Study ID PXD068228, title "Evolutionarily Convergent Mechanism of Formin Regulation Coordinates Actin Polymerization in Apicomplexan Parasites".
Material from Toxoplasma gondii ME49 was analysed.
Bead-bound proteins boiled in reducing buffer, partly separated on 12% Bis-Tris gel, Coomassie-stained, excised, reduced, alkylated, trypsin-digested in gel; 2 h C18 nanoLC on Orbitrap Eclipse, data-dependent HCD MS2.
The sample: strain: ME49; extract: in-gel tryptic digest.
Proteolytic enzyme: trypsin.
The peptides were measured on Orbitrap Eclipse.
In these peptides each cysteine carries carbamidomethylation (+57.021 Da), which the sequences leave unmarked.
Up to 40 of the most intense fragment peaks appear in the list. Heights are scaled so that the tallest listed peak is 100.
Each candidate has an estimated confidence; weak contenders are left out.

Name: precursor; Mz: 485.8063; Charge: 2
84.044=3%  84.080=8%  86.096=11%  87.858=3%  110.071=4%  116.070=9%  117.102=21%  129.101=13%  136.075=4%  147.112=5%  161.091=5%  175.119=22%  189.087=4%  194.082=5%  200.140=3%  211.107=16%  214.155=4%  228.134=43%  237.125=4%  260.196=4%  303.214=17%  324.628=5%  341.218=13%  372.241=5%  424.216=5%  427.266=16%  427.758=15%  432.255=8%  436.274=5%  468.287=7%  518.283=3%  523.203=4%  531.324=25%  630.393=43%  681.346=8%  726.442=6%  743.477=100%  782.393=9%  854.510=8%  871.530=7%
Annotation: 84.04: Imm-E-H2O, 84.08: Imm-K-NH3, 86.10: Imm-L/I, 175.12: y1, 200.14: a2, 211.11: b2-NH3, 228.13: b2, 303.21: y2, 341.22: b3, 372.24: y6^2, 427.27: y7-H2O^2, 427.76: y7-NH3^2, 432.26: y3, 436.27: y7^2, 531.32: y4, 630.39: y5, 726.44: y6-NH3, 743.48: y6, 854.51: y7-NH3, 871.53: y7
Leading candidate: VQLVVEKR (near certain, 99%)
Formula: C43H79N13O12
Calculated mass: 969.5971 Da
From protein: Eukaryotic translation initiation factor 3 subunit C (TGME49_294620, S8GL66)
Organism: Toxoplasma gondii
Order not fixed by the main ion series: none